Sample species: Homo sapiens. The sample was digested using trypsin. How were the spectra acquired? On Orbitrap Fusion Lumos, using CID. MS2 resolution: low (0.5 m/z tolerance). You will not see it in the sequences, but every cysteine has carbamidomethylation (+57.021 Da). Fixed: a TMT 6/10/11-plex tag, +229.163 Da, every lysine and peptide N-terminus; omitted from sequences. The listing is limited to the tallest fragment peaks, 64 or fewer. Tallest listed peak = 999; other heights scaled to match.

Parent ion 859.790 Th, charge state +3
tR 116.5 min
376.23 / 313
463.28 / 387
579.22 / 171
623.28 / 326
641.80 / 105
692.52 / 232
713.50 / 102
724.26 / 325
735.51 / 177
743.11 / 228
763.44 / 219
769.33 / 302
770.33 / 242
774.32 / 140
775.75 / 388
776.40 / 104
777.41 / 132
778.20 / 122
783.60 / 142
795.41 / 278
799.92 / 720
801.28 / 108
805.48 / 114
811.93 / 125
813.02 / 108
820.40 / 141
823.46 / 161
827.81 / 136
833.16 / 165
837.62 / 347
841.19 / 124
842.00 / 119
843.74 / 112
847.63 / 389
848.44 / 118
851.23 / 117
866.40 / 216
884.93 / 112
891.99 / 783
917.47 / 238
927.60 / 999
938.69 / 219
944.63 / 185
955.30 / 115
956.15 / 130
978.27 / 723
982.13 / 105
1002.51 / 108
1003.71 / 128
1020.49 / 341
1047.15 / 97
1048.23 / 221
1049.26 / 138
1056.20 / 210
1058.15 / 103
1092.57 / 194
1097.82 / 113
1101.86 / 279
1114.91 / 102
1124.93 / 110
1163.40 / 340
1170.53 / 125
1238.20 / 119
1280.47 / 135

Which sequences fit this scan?
TSGSQDSQPSPLALLAATCSK, high

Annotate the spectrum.
376.23: y1
463.28: y2
623.28: y3
724.26: y4
795.41: y5
799.92: b14++
805.48: b6
843.74: y14++
847.63: b15-H2O++
866.40: y6
891.99: b16++
927.60: b17++
944.63: y16++
978.27: b18++
1020.49: b8
1058.15: b19++
1092.57: y8